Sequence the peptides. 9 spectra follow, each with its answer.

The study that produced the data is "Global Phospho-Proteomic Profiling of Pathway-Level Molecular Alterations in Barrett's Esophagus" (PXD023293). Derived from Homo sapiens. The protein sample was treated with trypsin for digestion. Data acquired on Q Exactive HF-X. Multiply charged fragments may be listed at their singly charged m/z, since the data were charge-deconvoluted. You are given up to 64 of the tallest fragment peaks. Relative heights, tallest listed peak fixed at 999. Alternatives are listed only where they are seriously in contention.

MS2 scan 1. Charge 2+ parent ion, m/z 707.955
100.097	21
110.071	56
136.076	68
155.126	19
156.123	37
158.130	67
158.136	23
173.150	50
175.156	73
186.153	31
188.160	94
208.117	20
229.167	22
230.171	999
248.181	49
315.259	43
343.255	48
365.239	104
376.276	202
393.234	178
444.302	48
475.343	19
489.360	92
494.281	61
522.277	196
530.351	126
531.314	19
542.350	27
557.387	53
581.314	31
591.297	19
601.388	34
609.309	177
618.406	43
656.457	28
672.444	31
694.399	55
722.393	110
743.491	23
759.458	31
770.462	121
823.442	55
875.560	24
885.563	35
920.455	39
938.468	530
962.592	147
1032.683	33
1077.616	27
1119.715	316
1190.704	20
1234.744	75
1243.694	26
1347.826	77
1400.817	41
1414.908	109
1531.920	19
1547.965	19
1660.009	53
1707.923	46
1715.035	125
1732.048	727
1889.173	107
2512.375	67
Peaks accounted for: y1 376.276 | y3 530.351 | y4 601.388 | y6 759.458 | b1 343.255 | b2 444.302 | b3 557.387 | b4 656.457 | b5 743.491 | b7 885.563 | a1 315.259 | prec 1414.908 | cleaved tag 230.171
Possible identities:
  [+229.1629]-ITLVSAAPGK[+229.1629] (90%)
Molecular formula: C59[13C]8H117N13[15N]2O17
Cleavages seen: 8 of 9
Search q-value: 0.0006
Source protein: Acyl-coenzyme A thioesterase 13 (ACOT13, Q9NPJ3)
Protein positions: 28-37

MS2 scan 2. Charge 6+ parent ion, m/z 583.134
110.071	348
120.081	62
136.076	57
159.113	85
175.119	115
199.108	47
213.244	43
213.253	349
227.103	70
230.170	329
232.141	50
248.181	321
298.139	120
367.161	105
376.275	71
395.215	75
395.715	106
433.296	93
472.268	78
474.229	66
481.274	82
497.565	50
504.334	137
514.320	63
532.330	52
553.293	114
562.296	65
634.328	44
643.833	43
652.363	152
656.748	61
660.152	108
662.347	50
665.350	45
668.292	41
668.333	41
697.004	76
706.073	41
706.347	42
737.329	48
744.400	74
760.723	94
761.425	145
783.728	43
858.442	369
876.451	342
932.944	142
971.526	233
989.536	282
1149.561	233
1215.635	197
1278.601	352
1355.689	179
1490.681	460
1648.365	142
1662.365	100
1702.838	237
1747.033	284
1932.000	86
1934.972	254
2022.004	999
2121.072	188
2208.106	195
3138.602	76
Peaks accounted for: y1 175.119 | y6 706.347 | y10 1149.561 | y11 1278.601 | y13 1490.681 | y13+++ 497.565 | y15 1934.972 | y16 2022.004 | y17 2121.072 | y18 2208.106 | b3 553.293 | b4 652.363 | b5++ 395.215 | b6 876.451 | b7 989.536 | b9 1215.635 | b10++ 643.833 | y4-NH3 474.229 | y13-NH3++ 737.329 | b6-H2O 858.442 | b7-H2O 971.526 | b11-H2O 1355.689 | int(PE-CO) 199.108 | int(PE) 227.103 | int(PEA) 298.139 | int(SSK[+229.1629]-H2O) 514.320 | int(SSK[+229.1629]) 532.330 | H immonium 110.071 | cleaved tag 230.170
Possible identities:
  [+229.1629]-GEHVHSLPEASVSSK[+229.1629]PDEGRTEQSSQTR (99%)
Molecular formula: C139[13C]8H239N43[15N]2O53
Cleavages seen: 15 of 27
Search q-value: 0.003
Source protein: OTU domain-containing protein 4 (OTUD4, Q01804)
Protein positions: 917-944

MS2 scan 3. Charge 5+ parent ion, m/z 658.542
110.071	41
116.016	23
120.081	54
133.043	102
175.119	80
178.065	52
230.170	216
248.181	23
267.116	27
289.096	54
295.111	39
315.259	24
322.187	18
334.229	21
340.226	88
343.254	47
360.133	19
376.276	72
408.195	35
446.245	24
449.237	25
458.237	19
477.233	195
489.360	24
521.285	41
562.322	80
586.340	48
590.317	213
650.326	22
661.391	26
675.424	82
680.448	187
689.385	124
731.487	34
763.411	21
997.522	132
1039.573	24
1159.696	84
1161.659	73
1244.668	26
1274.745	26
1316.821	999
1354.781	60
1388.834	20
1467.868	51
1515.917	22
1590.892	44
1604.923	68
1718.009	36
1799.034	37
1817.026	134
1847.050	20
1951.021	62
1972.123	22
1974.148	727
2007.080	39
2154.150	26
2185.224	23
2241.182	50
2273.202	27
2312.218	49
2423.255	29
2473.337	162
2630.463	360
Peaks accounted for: y1 175.119 | y2 322.187 | y5 521.285 | y6 650.326 | y7 763.411 | y9 997.522 | y10 1354.781 | y11 1467.868 | y12 1604.923 | y13 1718.009 | y14 1847.050 | y15 2007.080 | y16 2154.150 | y17 2241.182 | y18 2312.218 | b2 477.233 | b3 590.317 | b4 689.385 | y19-NH3 2423.255 | a2 449.237 | a3 562.322 | a4 661.391 | int(C[+57.0215]QA) 360.133 | H immonium 110.071 | F immonium 120.081 | C(cam) immonium 133.043 | cleaved tag 230.170
Possible identities:
  [+229.1629]-SC[+57.0215]LVC[+57.0215]QASFC[+57.0215]ELHLK[+229.1629]PHLEGAAFR (99%)
Molecular formula: C139[13C]8H232N38[15N]2O39S3
Cleavages seen: 18 of 23
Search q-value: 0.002
Source protein: Tripartite motif-containing protein 29 (TRIM29, Q14134)
Protein positions: 186-209

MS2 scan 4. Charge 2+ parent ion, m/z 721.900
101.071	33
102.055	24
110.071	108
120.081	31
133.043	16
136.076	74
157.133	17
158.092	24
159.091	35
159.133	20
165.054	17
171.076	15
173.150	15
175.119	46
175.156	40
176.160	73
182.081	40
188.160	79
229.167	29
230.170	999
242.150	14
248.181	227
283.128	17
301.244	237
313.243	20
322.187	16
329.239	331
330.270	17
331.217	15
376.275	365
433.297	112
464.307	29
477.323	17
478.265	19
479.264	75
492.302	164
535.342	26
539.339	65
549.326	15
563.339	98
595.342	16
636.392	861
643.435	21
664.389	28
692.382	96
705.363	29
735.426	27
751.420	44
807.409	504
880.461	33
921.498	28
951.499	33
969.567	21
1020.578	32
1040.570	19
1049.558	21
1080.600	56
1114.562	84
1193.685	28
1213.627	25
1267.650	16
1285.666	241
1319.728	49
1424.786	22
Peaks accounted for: y1 376.275 | y2 539.339 | y3 636.392 | y4 751.420 | y5 880.461 | y6 951.499 | y7 1114.562 | b1 329.239 | b2 492.302 | b3 563.339 | b4 692.382 | b5 807.409 | a1 301.244 | a2 464.307 | a3 535.342 | a4 664.389 | E immonium 102.055 | Y immonium 136.076 | cleaved tag 230.170
Possible identities:
  [+229.1629]-VYAEDPYK[+229.1629] (99%)
Molecular formula: C62[13C]8H105N11[15N]2O19
Cleavages seen: 7 of 7
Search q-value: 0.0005
Source protein: Propionyl-CoA carboxylase alpha chain, mitochondrial (PCCA, P05165)
Protein positions: 400-407

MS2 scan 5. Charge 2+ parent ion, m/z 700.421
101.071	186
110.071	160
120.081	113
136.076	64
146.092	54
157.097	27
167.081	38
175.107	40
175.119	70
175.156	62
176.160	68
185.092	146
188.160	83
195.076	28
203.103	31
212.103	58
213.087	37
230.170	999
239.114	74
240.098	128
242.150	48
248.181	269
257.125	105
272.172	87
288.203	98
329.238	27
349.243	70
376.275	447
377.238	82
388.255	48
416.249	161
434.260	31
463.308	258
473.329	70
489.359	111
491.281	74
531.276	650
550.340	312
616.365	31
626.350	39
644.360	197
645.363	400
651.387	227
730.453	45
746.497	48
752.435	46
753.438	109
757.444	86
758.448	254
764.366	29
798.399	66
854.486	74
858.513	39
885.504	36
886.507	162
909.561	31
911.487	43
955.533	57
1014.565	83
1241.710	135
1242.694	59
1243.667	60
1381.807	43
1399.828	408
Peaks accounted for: y1 376.275 | y2 489.359 | y5 746.497 | y6 909.561 | b1 377.238 | b2 491.281 | b5 798.399 | b6 911.487 | a1 349.243 | a3 626.350 | prec 1399.828 | F immonium 120.081 | Y immonium 136.076 | cleaved tag 230.170
Possible identities:
  [+229.1629]-FNYGSIIK[+229.1629] (90%)
Molecular formula: C61[13C]8H108N12[15N]2O16
Cleavages seen: 6 of 7
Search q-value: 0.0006
Source protein: Carboxypeptidase A1 (CPA1, P15085)
Protein positions: 348-355

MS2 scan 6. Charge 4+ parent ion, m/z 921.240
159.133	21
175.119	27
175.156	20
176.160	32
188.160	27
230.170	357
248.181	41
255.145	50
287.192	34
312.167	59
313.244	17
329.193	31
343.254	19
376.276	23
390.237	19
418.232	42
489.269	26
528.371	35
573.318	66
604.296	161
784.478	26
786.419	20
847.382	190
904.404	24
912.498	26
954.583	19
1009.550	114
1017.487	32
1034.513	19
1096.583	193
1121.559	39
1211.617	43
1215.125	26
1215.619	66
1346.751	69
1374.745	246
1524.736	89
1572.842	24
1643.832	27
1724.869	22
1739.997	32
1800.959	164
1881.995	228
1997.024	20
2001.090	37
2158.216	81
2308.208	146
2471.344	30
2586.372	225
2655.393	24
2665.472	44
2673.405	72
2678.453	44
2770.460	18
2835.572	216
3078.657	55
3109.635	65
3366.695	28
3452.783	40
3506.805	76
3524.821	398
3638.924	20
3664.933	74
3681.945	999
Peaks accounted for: y1 175.119 | y3 329.193 | y5 573.318 | y8 912.498 | y9 1009.550 | y10 1096.583 | y11 1211.617 | y14 1524.736 | y15 1881.995 | y16 1997.024 | y19 2308.208 | y20 2665.472 | y22 2835.572 | y24 3078.657 | b1 287.192 | b2 418.232 | b3 489.269 | b4 604.296 | b6 847.382 | b7 904.404 | b8 1017.487 | b9 1374.745 | b11 1572.842 | b13 1800.959 | b14 2158.216 | b17 2471.344 | b18 2586.372 | b19 2673.405 | b20 2770.460 | b23 3109.635 | y2-NH3 255.145 | y3-NH3 312.167 | b19-H2O 2655.393 | a2 390.237 | a9 1346.751 | prec 3681.945 | int(GLK[+229.1629]) 528.371 | int(PTIDK[+229.1629]) 784.478 | cleaved tag 230.170
Possible identities:
  [+229.1629]-GMADQDGLK[+229.1629]PTIDK[+229.1629]PSEDSPPLEMLGPR (99%)
Molecular formula: C151[13C]12H268N37[15N]3O51S2
Cleavages seen: 19 of 27
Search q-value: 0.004
Source protein: Inter-alpha-trypsin inhibitor heavy chain H1 (ITIH1, P19827)
Protein positions: 613-640

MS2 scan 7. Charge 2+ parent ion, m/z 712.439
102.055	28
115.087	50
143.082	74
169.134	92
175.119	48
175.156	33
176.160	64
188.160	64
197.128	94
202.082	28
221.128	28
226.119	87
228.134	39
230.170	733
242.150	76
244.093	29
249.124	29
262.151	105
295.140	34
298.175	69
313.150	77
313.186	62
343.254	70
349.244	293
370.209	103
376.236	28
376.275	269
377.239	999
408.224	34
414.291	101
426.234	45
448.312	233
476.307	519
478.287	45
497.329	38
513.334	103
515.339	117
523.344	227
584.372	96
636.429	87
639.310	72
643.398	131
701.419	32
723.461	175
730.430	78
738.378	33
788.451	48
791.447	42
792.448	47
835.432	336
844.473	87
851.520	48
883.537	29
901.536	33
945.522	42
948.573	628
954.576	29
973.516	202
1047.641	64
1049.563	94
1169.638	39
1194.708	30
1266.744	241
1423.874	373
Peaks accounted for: y1 376.275 | y2 523.344 | y3 636.429 | y4 723.461 | y5 851.520 | y6 948.573 | y7 1047.641 | b1 377.239 | b2 476.307 | b4 701.419 | b5 788.451 | b6 901.536 | a1 349.244 | a2 448.312 | prec 1423.874 | int(VP-CO) 169.134 | int(VP) 197.128 | int(PQ) 226.119 | int(PQS-H2O) 295.140 | int(PQS) 313.150 | int(PQSL) 426.234 | cleaved tag 230.170
Possible identities:
  [+229.1629]-FVPQSLFK[+229.1629] (99%)
Molecular formula: C64[13C]8H112N12[15N]2O15
Cleavages seen: 7 of 7
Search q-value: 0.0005
Source protein: Gastric triacylglycerol lipase (LIPF, P07098)
Protein positions: 216-223

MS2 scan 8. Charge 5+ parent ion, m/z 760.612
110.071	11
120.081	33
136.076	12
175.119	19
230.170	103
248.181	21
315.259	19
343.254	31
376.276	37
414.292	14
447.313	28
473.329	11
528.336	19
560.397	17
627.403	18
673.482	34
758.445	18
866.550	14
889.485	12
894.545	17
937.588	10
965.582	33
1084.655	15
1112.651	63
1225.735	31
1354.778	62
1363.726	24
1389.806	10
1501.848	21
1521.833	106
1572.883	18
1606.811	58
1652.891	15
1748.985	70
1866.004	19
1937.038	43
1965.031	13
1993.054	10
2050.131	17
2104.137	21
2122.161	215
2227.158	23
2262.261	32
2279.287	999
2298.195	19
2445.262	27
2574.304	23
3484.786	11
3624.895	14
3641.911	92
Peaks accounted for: y1 175.119 | y11 1748.985 | y13 1993.054 | y15 2227.158 | y16 2298.195 | y17 2445.262 | y18 2574.304 | b4 894.545 | b5 965.582 | b6 1112.651 | b7 1225.735 | b8 1354.778 | b9 1501.848 | b10 1572.883 | b24 3624.895 | a4 866.550 | a5 937.588 | a6 1084.655 | F immonium 120.081 | Y immonium 136.076 | cleaved tag 230.170
Possible identities:
  [+229.1629]-SK[+229.1629]GYAFIEFASFEDAK[+229.1629]EALNSC[+57.0215]NK[+229.1629]R (90%)
Molecular formula: C159[13C]16H272N38[15N]4O49S
Cleavages seen: 10 of 24
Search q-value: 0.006
Source protein: Nucleolin (NCL, P19338)
Protein positions: 522-546

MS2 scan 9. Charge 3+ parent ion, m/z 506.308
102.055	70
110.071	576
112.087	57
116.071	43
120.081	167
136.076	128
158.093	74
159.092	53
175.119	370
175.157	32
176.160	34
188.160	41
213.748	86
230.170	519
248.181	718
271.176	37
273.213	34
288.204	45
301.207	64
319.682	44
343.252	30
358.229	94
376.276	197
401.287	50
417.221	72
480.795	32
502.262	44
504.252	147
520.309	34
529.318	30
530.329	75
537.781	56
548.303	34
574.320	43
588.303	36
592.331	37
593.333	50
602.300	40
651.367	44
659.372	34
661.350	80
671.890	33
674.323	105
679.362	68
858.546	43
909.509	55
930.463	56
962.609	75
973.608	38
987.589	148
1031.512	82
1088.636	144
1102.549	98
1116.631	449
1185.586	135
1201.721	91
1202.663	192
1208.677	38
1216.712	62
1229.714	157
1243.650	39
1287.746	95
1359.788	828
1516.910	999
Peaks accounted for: y1 175.119 | y2 288.204 | y3 401.287 | y4 530.329 | y5 659.372 | y8 1216.712 | b1 301.207 | b4 858.546 | b5 987.589 | b6 1116.631 | b7 1229.714 | y1-NH3 158.093 | y2-NH3 271.176 | a1 273.213 | a6 1088.636 | a7 1201.721 | prec 1516.910 | E immonium 102.055 | R-NH3 immonium 112.087 | cleaved tag 230.170
Possible identities:
  [+229.1629]-AAK[+229.1629]EEELLR (99%)
Molecular formula: C61[13C]8H119N15[15N]2O20
Cleavages seen: 6 of 8
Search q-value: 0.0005
Source protein: Differentially expressed in FDCP 6 homolog (DEF6, Q9H4E7)
Protein positions: 341-349